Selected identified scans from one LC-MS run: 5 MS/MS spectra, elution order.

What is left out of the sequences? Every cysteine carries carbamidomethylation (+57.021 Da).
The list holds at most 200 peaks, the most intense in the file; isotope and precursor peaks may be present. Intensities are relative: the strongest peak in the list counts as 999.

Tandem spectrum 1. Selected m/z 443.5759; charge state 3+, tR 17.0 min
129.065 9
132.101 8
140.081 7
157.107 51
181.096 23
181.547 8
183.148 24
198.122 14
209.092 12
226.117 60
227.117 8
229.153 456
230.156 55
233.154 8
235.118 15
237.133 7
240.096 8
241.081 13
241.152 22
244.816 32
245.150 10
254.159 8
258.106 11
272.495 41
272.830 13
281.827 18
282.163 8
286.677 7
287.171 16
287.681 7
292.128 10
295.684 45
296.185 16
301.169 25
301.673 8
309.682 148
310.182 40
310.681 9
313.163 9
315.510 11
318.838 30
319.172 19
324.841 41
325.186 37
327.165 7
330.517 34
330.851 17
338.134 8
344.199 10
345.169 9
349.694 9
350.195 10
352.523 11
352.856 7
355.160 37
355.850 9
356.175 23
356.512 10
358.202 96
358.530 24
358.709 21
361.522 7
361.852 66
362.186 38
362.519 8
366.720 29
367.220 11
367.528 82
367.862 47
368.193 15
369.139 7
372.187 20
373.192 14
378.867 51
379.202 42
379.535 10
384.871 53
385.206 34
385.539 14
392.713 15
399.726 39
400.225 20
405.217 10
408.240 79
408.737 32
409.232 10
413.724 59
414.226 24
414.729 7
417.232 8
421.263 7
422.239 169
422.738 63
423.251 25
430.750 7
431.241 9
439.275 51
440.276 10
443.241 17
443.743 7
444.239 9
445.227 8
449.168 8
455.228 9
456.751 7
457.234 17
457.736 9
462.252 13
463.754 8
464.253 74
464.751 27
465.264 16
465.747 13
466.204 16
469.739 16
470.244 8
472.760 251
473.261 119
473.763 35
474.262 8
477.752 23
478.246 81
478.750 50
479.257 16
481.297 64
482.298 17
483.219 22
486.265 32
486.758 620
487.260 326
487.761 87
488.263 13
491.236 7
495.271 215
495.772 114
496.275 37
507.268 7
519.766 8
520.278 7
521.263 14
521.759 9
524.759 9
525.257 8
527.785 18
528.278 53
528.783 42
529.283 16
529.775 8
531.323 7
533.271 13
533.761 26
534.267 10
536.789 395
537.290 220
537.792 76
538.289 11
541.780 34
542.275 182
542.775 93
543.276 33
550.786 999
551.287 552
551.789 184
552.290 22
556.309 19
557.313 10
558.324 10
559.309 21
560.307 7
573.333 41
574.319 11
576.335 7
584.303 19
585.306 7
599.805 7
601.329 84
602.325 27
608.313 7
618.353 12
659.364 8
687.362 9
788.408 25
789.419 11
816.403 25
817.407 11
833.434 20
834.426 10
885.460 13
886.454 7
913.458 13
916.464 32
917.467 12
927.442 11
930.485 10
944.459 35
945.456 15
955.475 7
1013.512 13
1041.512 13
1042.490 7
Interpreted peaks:
* 132.101 = y1
* 198.122 = internal PQ-CO
* 226.117 = internal PQ
* 229.153 = y2
* 230.156 = y2 13C
* 235.118 = internal HP
* 237.133 = b2-NH3
* 240.096 = internal QE-H2O
* 241.152 = b4²⁺
* 254.159 = b2
* 258.106 = internal QE
* 301.169 = b5-NH3²⁺
* 301.673 = b5-NH3²⁺ 13C
* 309.682 = b5²⁺
* 310.182 = b5²⁺ 13C
* 310.681 = b5²⁺ 13C2
* 349.694 = b6-NH3²⁺
* 355.160 = internal PQE
* 413.724 = b7-NH3²⁺
* 414.226 = b7-NH3²⁺ 13C
* 414.729 = b7-NH3²⁺ 13C2
* 422.239 = b7²⁺
* 422.738 = b7²⁺ 13C
* 462.252 = internal PARH
* 477.752 = b8-H2O²⁺
* 478.246 = b8-NH3²⁺
* 478.750 = b8-NH3²⁺ 13C
* 481.297 = b4
* 482.298 = b4 13C
* 483.219 = internal PQEQ
* 486.758 = b8²⁺
* 487.260 = b8²⁺ 13C
* 487.761 = b8²⁺ 13C2
* 488.263 = b8²⁺ 13C3
* 529.775 = y9-NH3²⁺
* 541.780 = b9-H2O²⁺
* 542.275 = b9-NH3²⁺
* 542.775 = b9-NH3²⁺ 13C
* 543.276 = b9-NH3²⁺ 13C2
* 550.786 = b9²⁺
* 551.287 = b9²⁺ 13C
* 551.789 = b9²⁺ 13C2
* 552.290 = b9²⁺ 13C3
* 559.309 = internal PARHP
* 601.329 = b5-NH3
* 618.353 = b5
* 687.362 = internal PARHPQ
* 955.475 = b8-NH3
Match: RPARHPQEQPL - very high, 99%
Bonds covered: 7 of 10
Neutral mass: 1327.706 Da
Order not shown by the fragments: R1-P2, A3-R4, P6-Q7

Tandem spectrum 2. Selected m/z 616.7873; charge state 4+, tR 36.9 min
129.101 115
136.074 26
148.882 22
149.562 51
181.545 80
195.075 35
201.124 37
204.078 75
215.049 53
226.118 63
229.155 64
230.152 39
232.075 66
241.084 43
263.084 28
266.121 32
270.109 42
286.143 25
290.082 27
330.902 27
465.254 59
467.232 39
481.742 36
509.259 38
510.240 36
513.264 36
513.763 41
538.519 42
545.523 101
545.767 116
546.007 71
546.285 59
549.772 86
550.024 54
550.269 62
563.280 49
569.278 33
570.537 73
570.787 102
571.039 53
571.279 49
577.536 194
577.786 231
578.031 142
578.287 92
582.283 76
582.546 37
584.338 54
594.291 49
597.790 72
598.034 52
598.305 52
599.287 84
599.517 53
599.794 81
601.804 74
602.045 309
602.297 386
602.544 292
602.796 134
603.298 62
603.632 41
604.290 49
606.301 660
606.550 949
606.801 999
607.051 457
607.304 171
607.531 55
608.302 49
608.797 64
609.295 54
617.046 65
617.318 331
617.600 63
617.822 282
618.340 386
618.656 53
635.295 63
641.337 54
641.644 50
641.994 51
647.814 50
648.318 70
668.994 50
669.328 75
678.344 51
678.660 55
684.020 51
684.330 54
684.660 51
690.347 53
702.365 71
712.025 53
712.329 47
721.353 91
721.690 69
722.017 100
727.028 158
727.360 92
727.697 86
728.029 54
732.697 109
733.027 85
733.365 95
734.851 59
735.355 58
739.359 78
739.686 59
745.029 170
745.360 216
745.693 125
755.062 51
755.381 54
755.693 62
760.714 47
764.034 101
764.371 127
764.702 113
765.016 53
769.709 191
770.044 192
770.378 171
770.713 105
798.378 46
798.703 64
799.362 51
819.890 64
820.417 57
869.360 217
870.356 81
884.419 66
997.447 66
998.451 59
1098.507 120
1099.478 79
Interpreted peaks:
* 204.078 = a2
* 232.075 = b2
* 290.082 = y2-H2O
* 599.287 = y10²⁺
* 599.794 = y10²⁺ 13C
* 635.295 = y17³⁺
* 647.814 = y11²⁺
* 648.318 = y11²⁺ 13C
* 668.994 = y18³⁺
* 669.328 = y18³⁺ 13C
* 734.851 = y13²⁺
* 735.355 = y13²⁺ 13C
* 745.029 = y20³⁺
* 745.360 = y20³⁺ 13C
* 745.693 = y20³⁺ 13C2
* 798.378 = y21³⁺
* 819.890 = y15²⁺
* 869.360 = y7
* 870.356 = y7 13C
* 997.447 = y8
* 998.451 = y8 13C
* 1098.507 = y9
Match: ACEVTHQGLSSPVTKSFNRGEC - high, 90%
Bonds covered: 11 of 21
Neutral mass: 2463.120 Da
Order not shown by the fragments: E3-V4, H6-Q7, G8-L9, S16-C22

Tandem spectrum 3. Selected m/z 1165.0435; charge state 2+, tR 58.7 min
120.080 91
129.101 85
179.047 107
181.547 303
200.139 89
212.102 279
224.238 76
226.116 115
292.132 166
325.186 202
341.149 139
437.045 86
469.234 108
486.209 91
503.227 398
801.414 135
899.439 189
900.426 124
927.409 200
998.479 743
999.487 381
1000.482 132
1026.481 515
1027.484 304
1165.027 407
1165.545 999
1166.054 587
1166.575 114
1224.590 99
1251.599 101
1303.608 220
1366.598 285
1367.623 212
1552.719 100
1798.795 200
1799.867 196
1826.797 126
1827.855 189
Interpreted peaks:
* 120.080 = Imm-F
* 179.047 = y1
* 226.116 = internal PGA
* 292.132 = y2
* 325.186 = internal PNL
* 503.227 = y4
* 927.409 = b8
* 998.479 = a9
* 999.487 = a9 13C
* 1000.482 = a9 13C2
* 1026.481 = b9
* 1027.484 = b9 13C
* 1251.599 = b12
* 1303.608 = y12
* 1366.598 = b13
Match: ARFFSASCVPGADKGQFPNLC - high, 90%
Bonds covered: 7 of 20
Neutral mass: 2328.072 Da
Order not shown by the fragments: A1-C8, P10-A12, K14-F17, P18-N19

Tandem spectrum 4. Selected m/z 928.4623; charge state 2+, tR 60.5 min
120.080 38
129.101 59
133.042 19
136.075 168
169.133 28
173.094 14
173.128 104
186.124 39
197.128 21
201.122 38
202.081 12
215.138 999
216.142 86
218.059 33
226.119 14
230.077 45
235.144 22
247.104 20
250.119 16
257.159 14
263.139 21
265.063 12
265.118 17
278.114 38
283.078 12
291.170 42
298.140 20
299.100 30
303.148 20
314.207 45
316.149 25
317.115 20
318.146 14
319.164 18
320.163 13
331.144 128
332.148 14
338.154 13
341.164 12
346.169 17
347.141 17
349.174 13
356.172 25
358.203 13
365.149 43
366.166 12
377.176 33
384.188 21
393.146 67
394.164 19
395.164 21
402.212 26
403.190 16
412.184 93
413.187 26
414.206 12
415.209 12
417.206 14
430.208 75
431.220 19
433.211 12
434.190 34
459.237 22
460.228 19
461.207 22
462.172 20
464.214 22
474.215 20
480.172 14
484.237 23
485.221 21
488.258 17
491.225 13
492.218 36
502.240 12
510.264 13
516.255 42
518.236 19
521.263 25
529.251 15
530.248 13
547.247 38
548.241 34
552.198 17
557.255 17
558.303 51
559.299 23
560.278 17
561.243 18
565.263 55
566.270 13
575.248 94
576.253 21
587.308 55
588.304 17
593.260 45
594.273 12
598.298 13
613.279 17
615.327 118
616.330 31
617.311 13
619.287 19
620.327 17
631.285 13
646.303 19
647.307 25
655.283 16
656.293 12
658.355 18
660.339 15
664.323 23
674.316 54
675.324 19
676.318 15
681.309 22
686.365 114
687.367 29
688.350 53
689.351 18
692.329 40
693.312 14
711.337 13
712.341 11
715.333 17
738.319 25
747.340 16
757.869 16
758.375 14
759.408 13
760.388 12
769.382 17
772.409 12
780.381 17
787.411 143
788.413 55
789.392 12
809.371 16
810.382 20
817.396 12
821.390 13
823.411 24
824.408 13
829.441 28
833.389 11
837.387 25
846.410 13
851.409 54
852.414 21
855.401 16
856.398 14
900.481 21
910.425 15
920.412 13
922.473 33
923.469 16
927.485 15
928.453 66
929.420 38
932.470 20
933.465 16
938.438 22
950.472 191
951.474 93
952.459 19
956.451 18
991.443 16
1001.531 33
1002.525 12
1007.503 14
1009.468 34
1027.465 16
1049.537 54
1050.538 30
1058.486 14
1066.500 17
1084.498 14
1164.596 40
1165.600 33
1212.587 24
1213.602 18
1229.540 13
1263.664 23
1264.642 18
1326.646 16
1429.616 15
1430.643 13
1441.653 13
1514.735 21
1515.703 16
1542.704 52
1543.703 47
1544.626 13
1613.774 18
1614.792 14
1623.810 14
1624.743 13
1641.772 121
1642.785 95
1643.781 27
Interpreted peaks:
* 133.042 = Imm-C(cam)
* 136.075 = Imm-Y
* 173.128 = a2
* 186.124 = internal GK
* 197.128 = y2-H2O
* 201.122 = b2
* 215.138 = y2
* 216.142 = y2 13C
* 218.059 = internal CG
* 230.077 = internal DGG
* 235.144 = internal YV-CO
* 247.104 = internal YT-H2O
* 257.159 = internal AGK
* 263.139 = internal YV
* 265.118 = internal YT
* 278.114 = internal GGY
* 298.140 = b3-H2O
* 314.207 = y3
* 316.149 = b3
* 331.144 = internal CGL
* 332.148 = internal CGL 13C
* 412.184 = b5-H2O
* 413.187 = b5-H2O 13C
* 430.208 = internal CGLV
* 459.237 = internal KCGL
* 565.263 = a6
* 566.270 = a6 13C
* 575.248 = b6-H2O
* 576.253 = b6-H2O 13C
* 593.260 = b6
* 664.323 = a7
* 674.316 = b7-H2O
* 675.324 = b7-H2O 13C
* 692.329 = b7
* 715.333 = b14²⁺
* 821.390 = b16²⁺
* 829.441 = y8
* 837.387 = b8-H2O
* 855.401 = b8
* 856.398 = b8 13C
* 900.481 = y9
* 938.438 = b9-H2O
* 956.451 = b9
* 1001.531 = y10
* 1009.468 = b10-H2O
* 1027.465 = b10
* 1066.500 = b11-H2O
* 1084.498 = b11
* 1164.596 = y11
* 1165.600 = y11 13C
* 1212.587 = b12
* 1263.664 = y12
* 1429.616 = b14
* 1542.704 = b15
* 1543.703 = b15 13C
* 1624.743 = b16-NH3
* 1641.772 = b16
* 1642.785 = b16 13C
* 1643.781 = b16 13C2
Match: SLDGGYVYTAGKCGLVPV - very high, 99%
Bonds covered: 12 of 17
Neutral mass: 1854.910 Da
Order not shown by the fragments: S1-L2, G4-Y6, C13-G14, P17-V18

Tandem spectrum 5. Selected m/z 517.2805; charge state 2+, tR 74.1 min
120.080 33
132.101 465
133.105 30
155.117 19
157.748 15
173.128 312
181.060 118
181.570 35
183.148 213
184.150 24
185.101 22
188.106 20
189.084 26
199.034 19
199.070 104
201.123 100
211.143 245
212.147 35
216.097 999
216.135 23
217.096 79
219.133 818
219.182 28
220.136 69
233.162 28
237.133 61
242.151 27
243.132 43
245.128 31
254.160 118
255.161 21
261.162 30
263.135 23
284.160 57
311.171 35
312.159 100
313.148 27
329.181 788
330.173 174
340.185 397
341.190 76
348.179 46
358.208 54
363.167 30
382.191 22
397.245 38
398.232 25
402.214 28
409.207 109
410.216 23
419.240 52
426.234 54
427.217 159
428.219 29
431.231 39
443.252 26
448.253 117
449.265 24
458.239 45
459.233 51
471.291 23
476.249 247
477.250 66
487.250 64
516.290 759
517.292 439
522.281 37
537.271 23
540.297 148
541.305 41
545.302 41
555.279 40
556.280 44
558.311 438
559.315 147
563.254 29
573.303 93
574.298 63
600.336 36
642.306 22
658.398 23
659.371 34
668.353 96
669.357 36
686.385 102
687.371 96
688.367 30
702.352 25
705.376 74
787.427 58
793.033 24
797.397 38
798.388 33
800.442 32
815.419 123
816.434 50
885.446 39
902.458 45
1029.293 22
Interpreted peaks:
* 120.080 = Imm-F
* 132.101 = y1
* 133.105 = y1 13C
* 183.148 = internal PL-CO
* 184.150 = internal PL-CO 13C
* 199.070 = b2-NH3
* 201.123 = y2-H2O
* 211.143 = internal PL
* 212.147 = internal PL 13C
* 216.097 = b2
* 219.133 = y2
* 220.136 = y2 13C
* 242.151 = internal QL
* 243.132 = internal LE
* 245.128 = internal FP
* 311.171 = b3-H2O
* 329.181 = b3
* 340.185 = internal PLE
* 341.190 = internal PLE 13C
* 348.179 = y3
* 427.217 = internal PLES
* 428.219 = internal PLES 13C
* 443.252 = y4-H2O
* 448.253 = a4
* 458.239 = b4-H2O
* 476.249 = b4
* 477.250 = b4 13C
* 487.250 = internal FPLE
* 540.297 = y5-H2O
* 541.305 = y5-H2O 13C
* 545.302 = a5
* 556.280 = b5-NH3
* 558.311 = y5
* 559.315 = y5 13C
* 573.303 = b5
* 686.385 = b6
* 687.371 = y6-H2O
* 705.376 = y6
* 902.458 = b8
Match: SQLFPLESI - very high, 99%
Bonds covered: 7 of 8
Neutral mass: 1032.546 Da
Order not shown by the fragments: S1-Q2

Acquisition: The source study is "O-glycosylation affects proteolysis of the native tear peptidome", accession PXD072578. organism=Homo sapiens. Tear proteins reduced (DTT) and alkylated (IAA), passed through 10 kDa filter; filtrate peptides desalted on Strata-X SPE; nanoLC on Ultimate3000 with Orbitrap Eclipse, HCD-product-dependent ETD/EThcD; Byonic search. Recorded for this sample: material: tear fluid; extract: endogenous peptides (10 kDa filtrate). Protease digestion: not performed. Instrument: Orbitrap Eclipse (fragmentation by HCD).